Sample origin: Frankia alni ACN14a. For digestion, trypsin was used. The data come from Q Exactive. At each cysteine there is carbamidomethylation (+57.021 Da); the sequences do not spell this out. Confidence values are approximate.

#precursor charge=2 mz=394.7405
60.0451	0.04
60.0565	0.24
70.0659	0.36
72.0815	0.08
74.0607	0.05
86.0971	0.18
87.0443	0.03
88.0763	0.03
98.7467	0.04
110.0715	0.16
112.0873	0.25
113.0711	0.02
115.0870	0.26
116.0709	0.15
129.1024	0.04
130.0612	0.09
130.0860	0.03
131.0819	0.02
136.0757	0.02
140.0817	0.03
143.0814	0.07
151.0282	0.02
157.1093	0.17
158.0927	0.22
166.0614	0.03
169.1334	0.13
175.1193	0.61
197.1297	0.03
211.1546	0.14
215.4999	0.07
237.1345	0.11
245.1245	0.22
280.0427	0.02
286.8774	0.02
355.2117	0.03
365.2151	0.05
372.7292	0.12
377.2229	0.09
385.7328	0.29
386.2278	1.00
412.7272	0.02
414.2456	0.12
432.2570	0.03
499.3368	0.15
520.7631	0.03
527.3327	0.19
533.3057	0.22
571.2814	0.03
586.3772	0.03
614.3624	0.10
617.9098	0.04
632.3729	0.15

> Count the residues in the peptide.
Peptide length = 7 residues.

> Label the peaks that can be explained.
prec-NH3++ at 386.23, y1+ at 175.12, prec-H2O++ at 385.73, imm(R-NH3) at 112.09, y1-NH3+ at 158.09, y5+ at 533.31, y2-NH3+ at 245.12, b5+ at 527.33, imm(L/I) at 86.10, y1-H2O+ at 157.11, y6+ at 632.37, a5+ at 499.34, b4+ at 414.25, b6+ at 614.36, imm(V) at 72.08, imm(T) at 74.06, imm(S) at 60.05, y4+ at 432.26

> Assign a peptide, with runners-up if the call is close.
RVTGISR
How sure: confident, 99%

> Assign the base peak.
m/z 386.2278 corresponds to prec-NH3++, i.e. the whole peptide after loss of ammonia.

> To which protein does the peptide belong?
Tryptophan synthase alpha chain (trpA, Q0RFY1), residues 164 to 170.

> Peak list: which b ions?
b4, b5 and b6.

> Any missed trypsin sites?
Missed sites: 1, after R1.